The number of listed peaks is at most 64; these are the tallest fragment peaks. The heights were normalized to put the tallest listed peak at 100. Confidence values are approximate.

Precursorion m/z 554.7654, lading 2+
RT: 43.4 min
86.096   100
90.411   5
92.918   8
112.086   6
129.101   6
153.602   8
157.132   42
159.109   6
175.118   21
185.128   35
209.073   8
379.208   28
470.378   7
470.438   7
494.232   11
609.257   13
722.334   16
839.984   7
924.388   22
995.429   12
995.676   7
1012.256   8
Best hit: LASDIDN[Deamidated]GFR
How sure: 99%
Modified residues: deamidation on N7
Molecular formula: C47H73N13O18
Theoretical neutral mass: 1107.5197 Da
Precursor mass error: -3.1 ppm
Bond coverage: 7 of 9
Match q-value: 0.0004
Source protein: CHASE3 domain-containing protein (NITMOv2_4532, A0A0K2GJ01)
Fragment annotation:
* 175.118 = y1
* 379.208 = y3
* 494.232 = y4
* 609.257 = y5
* 722.334 = y6
* 924.388 = y8
* 995.429 = y9
* 185.128 = b2
* 157.132 = a2
* 86.096 = Imm-L/I
* 112.086 = Imm-R-NH3

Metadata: Sample from Nitrospira moscoviensis. Experimental condition: run type: fraction series; strain: M-1; genome: NZ_CP011801.1; material: cells; medium: NOB mineral salts medium with nitrite; setting: membrane bioreactor, steady state; extract: soluble protein fraction, high pH reversed-phase fractionated; fraction: high pH fraction 1. Protease: trypsin. Measurements were performed with Q Exactive as the instrument.